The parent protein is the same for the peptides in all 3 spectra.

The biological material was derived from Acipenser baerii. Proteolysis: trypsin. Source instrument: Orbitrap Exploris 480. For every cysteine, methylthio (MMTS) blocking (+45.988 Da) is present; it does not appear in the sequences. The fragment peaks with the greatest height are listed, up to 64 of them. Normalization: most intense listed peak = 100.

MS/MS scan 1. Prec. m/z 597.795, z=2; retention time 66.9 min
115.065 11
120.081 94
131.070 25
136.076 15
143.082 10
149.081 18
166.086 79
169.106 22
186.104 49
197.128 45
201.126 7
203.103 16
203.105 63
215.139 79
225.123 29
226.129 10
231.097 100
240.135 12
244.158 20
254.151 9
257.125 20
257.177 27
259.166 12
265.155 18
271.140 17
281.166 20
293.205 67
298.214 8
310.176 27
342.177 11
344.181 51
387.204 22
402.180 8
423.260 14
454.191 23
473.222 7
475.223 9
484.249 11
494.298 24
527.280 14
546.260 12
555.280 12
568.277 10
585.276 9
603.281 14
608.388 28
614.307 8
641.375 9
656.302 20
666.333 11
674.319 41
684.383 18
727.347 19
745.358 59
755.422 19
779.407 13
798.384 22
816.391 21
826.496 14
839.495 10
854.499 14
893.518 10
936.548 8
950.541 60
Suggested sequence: TELMAGAAANVF - 0.99
Fragment annotation: 120.081: imm(F) | 166.086: y1 | 203.103: a2 | 231.097: b2 | 257.125: internal-AAN | 265.155: y2 | 271.140: internal-AGAA | 344.181: b3 | 475.223: b4 | 546.260: b5 | 585.276: b6-H2O | 603.281: b6 | 656.302: b7-H2O | 674.319: b7 | 727.347: b8-H2O | 745.358: b8 | 798.384: b9-H2O | 816.391: b9

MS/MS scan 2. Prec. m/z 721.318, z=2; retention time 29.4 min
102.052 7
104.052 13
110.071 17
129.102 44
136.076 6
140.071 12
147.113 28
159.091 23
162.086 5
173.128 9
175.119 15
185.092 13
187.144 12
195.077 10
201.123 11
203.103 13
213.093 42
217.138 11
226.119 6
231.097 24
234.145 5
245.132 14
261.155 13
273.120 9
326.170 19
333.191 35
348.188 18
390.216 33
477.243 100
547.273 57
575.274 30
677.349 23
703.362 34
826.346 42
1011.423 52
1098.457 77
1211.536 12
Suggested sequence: ETLSGQCTVESNK - 0.99
Fragment annotation: 129.102: y1-H2O | 147.113: y1 | 203.103: a2 | 231.097: b2 | 261.155: y2 | 273.120: internal-SGQ | 326.170: b3-H2O | 348.188: y3 | 677.349: y6 | 826.346: y7 | 1011.423: y9 | 1098.457: y10 | 1211.536: y11

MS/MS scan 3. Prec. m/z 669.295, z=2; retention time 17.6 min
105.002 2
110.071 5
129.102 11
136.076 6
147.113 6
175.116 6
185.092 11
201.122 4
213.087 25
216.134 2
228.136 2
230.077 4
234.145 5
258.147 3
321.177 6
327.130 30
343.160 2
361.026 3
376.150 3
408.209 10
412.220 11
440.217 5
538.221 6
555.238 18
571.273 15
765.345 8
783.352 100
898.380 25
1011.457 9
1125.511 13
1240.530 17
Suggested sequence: PDNLDPDYSSSK - 0.99
Fragment annotation: 129.102: y1-H2O | 136.076: imm(Y) | 147.113: y1 | 185.092: a2 | 213.087: b2 | 216.134: y2-H2O | 228.136: internal-NL | 230.077: internal-DN | 234.145: y2 | 321.177: y3 | 327.130: b3 | 343.160: internal-DNL | 376.150: internal-PDY | 408.209: y4 | 412.220: a4 | 440.217: b4 | 538.221: b5-NH3 | 555.238: b5 | 571.273: y5 | 765.345: y7-H2O | 783.352: y7 | 898.380: y8 | 1011.457: y9 | 1125.511: y10 | 1240.530: y11

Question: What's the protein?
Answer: Vitellogenin-like (AOXY_G13922, A0AAD8G1Q3, Acipenser oxyrinchus).